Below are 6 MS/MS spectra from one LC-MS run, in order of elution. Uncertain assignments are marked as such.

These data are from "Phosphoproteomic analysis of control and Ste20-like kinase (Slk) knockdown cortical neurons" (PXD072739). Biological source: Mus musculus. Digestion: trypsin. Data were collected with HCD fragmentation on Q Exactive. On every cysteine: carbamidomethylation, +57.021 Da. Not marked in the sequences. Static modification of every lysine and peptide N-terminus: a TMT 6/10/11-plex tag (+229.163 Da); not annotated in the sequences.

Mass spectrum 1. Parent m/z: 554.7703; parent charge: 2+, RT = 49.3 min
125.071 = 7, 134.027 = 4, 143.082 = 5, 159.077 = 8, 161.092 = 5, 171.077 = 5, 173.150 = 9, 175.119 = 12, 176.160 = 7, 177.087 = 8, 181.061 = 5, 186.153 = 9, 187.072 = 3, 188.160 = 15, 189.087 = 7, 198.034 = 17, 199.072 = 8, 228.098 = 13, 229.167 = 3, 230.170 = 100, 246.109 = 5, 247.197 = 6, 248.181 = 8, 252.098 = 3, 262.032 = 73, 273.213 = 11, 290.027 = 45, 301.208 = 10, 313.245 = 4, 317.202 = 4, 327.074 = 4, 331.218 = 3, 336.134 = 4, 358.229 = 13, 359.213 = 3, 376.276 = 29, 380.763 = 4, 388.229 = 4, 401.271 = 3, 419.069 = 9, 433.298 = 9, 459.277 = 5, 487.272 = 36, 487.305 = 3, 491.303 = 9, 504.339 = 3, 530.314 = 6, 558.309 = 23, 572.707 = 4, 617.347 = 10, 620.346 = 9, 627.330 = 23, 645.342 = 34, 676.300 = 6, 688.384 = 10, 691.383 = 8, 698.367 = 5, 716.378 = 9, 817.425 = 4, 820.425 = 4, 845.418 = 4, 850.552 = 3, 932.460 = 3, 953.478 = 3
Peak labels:
- y2 +TG, 177.087
- b1 +A, 301.208
- b2 +G, 358.229
- b3 +E, 487.272
- b4 +A, 558.309
- b5 +S, 645.342
- b6 +A, 716.378
- b7 +E, 845.418
- b8 +S, 932.460
- y2-18, 159.077
- y3-18, 246.109
- b5-18, 627.330
- b6-18, 698.367
- a1, 273.213
- a3, 459.277
- a4, 530.314
- a5, 617.347
- a6, 688.384
- a7, 817.425
- cleaved tag, 230.170
Sequence: AGEASAESTG (very high)
Mods: only the fixed ones; Taxon: Mus musculus

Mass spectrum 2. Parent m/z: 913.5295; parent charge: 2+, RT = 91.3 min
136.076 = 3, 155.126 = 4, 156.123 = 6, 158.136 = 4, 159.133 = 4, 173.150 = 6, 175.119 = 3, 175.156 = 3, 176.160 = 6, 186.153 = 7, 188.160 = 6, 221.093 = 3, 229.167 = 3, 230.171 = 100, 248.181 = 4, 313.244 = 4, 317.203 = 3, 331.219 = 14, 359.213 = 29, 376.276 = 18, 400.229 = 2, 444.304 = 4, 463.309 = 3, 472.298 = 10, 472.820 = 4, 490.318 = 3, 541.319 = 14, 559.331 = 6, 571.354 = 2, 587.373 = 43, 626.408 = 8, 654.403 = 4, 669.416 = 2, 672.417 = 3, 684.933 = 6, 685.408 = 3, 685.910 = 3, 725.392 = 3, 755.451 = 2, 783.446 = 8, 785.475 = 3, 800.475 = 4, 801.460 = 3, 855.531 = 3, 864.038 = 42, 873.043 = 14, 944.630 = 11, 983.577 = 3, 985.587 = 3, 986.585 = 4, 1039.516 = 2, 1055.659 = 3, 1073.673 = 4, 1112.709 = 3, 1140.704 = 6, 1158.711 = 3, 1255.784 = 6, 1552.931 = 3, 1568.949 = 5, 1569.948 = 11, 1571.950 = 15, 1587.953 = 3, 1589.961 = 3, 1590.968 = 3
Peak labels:
- y1 +K, 376.276
- y2 +N, 490.318
- y3 +P, 587.373
- y4 +K, 944.630
- y4(2+), 472.820
- y5 +E, 1073.673
- b1 +E, 359.213
- b2 +L, 472.298
- b8(2+), 725.392
- y5-18, 1055.659
- y7-98, 1255.784
- y8-98(2+), 684.933
- b3-98, 541.319
- b4-98, 654.403
- b5-98, 783.446
- b6-98, 1140.704
- a1, 331.219
- a2, 444.304
- precursor-98(2+), 864.038
- cleaved tag, 230.171
Sequence: ELS[+79.9663]IEKPNK via the M+1 peak (very high)
Mods: phosphorylation on S3

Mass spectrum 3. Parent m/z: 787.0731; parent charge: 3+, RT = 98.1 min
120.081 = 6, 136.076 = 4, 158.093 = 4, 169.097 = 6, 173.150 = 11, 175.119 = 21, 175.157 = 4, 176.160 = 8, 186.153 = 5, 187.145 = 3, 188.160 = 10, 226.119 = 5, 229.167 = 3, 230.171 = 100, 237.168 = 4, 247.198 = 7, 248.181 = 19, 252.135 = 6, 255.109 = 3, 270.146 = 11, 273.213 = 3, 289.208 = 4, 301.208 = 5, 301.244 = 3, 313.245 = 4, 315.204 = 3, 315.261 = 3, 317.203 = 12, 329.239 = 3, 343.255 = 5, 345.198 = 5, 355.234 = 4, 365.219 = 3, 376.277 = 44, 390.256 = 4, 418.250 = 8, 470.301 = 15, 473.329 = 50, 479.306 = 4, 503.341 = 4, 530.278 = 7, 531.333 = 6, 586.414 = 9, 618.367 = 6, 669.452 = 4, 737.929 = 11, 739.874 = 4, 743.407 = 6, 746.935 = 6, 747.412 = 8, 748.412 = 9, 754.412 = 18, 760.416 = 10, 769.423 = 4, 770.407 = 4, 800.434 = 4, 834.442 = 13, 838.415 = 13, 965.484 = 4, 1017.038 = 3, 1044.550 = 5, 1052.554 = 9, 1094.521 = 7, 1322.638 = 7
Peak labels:
- y1 +K, 376.277
- y2 +P, 473.329
- y2(2+), 237.168
- y3 +L, 586.414
- b1 +S, 317.203
- b2 +T, 418.250
- b3 +L, 531.333
- b4 +S, 618.367
- b5 +E, 747.412
- b6 +S, 834.442
- b7 +M, 965.484
- b8 +Q[+0.9840], 1094.521
- b10 +LD, 1322.638
- b11(2+) +R, 739.874
- y4-98, 669.452
- y6-98(2+), 470.301
- b13-98(2+), 838.415
- a1, 289.208
- a2, 390.256
- a3, 503.341
- precursor-98(3+), 754.412
- cleaved tag, 230.171
Sequence: STLSESMQ[+0.9840]LDRNT[+79.9663]LPK (high)
Mods: deamidation on Q8 and phosphorylation on T13; Taxon: Mus musculus

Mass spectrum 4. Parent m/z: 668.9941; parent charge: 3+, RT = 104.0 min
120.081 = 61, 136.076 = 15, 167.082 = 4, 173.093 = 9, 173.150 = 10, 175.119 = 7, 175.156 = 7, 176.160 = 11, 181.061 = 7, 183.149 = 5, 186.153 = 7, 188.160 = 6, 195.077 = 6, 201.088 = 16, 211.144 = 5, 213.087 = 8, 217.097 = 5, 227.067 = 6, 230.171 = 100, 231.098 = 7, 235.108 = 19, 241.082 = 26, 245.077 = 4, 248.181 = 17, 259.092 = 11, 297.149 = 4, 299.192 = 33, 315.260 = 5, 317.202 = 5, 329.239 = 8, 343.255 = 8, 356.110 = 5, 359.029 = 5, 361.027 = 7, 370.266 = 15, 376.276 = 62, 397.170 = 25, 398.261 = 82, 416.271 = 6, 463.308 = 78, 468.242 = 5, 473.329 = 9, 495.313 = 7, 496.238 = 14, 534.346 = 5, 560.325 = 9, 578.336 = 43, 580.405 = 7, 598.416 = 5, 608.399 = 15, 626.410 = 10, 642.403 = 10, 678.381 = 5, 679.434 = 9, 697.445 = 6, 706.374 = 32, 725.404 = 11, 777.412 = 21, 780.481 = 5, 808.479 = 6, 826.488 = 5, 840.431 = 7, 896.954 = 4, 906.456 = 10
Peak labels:
- y1 +K, 376.276
- y2 +S, 463.308
- y3 +D, 578.336
- y4 +F, 725.404
- y5 +D, 840.431
- b1 +S[+79.9663], 397.170
- b2 +V, 496.238
- b4 +PL, 706.374
- b5 +A, 777.412
- b6 +E, 906.456
- y3-18, 560.325
- b2-98, 398.261
- b3-98, 495.313
- b4-98, 608.399
- b5-98, 679.434
- b6-98, 808.479
- a2, 468.242
- a4, 678.381
- internal AE-28, 173.093
- internal PL-28, 183.149
- internal AE, 201.088
- internal PL, 211.144
- internal ED-18, 227.067
- internal EE-28, 231.098
- internal EE-18, 241.082
- internal ED, 245.077
- internal EE, 259.092
- imm F, 120.081
- cleaved tag, 230.171
Sequence: S[+79.9663]VPLAEEEDFDSK via the M+1 peak (very high)
Mods: phosphorylation on S1; Taxon: Mus musculus

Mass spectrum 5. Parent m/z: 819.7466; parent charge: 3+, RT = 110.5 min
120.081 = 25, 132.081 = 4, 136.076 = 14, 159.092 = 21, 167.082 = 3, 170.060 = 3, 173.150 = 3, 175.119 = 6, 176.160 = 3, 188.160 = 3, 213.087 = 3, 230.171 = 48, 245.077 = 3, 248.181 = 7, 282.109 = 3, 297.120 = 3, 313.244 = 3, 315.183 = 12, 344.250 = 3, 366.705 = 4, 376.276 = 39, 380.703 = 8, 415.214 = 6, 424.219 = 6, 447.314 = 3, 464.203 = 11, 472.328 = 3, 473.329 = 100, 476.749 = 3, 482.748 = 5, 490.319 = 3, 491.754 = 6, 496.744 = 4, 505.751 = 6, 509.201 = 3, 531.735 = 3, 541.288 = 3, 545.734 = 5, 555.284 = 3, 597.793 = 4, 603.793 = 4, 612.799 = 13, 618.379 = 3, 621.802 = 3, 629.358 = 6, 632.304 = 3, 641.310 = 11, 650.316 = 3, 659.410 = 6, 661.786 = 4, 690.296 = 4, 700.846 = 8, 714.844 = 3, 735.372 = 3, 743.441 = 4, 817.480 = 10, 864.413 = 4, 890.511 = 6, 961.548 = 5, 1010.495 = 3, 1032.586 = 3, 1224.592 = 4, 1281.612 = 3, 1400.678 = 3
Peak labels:
- y1 +K, 376.276
- y2 +P, 473.329
- y3 +W, 659.410
- y5 +GT, 817.480
- b9(2+), 661.786
- b10(2+) +G, 690.296
- b4-98, 629.358
- b4-98(2+), 315.183
- b5-98(2+), 380.703
- b6-98(2+), 424.219
- b6-18(2+), 464.203
- b7-98, 1010.495
- b7-98(2+), 505.751
- b7-18(2+), 545.734
- b8-98(2+), 555.284
- b9-98, 1224.592
- b9-98(2+), 612.799
- b10-98, 1281.612
- b10-98(2+), 641.310
- b11-98(2+), 714.844
- imm F, 120.081
- imm Y, 136.076
- imm W, 159.092
- cleaved tag, 230.171
Sequence: RSSS[+79.9663]MSYVDGFIGTWPK via the M+1 peak (moderate); or RSS[+79.9663]SMSYVDGFIGTWPK via the M+1 peak (very low); or RS[+79.9663]SSMSYVDGFIGTWPK via the M+1 peak (very low)
Localization is not certain.
Taxon: Mus musculus

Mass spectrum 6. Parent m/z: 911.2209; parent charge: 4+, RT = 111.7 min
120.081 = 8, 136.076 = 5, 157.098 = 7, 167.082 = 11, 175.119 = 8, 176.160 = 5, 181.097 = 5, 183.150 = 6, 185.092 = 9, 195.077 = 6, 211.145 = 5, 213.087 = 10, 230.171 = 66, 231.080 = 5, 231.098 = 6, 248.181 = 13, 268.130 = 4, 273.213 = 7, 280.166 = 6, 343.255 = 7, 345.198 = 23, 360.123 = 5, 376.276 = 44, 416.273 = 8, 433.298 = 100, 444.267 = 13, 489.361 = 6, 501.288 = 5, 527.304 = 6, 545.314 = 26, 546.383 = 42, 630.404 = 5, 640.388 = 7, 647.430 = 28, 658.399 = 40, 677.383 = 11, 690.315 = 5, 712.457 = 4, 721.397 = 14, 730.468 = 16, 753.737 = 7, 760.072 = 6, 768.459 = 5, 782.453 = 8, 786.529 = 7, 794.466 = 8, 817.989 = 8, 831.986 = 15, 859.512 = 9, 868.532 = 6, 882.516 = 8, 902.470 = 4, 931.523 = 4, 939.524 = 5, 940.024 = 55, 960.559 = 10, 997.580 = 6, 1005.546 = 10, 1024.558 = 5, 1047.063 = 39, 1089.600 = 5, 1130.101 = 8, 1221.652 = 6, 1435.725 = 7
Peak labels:
- y1 +K, 376.276
- y2 +G, 433.298
- y3 +L, 546.383
- y4 +T, 647.430
- y5 +M[+15.9949], 794.466
- y7 +TE, 1024.558
- b1 +D, 345.198
- b2 +V, 444.267
- b3 +T, 545.314
- b4 +L, 658.399
- b6 +PL, 868.532
- b7 +E, 997.580
- b10(2+) +AER, 677.383
- b12(2+) +PL, 782.453
- b13(2+) +V, 831.986
- b14(2+) +T, 882.516
- b15(2+) +D, 940.024
- b16(2+) +M, 1005.546
- y4-17, 630.404
- y5-64, 730.468
- y6-64, 859.512
- y7-64, 960.559
- y8-64, 1089.600
- b3-18, 527.304
- b4-18, 640.388
- b17-98(2+), 1047.063
- a2, 416.273
- internal PS-28, 157.098
- internal PS-18, 167.082
- internal LP-28, 183.150
- internal PS, 185.092
- internal LP, 211.145
- internal ET-18, 213.087
- internal ET, 231.098
- cleaved tag, 230.171
Sequence: DVTLPLEAERPLVTDMT[+79.9663]PSLETEM[+15.9949]TLGK via the M+1 peak (high)
Mods: phosphorylation on T17 and oxidation on M24; Taxon: Mus musculus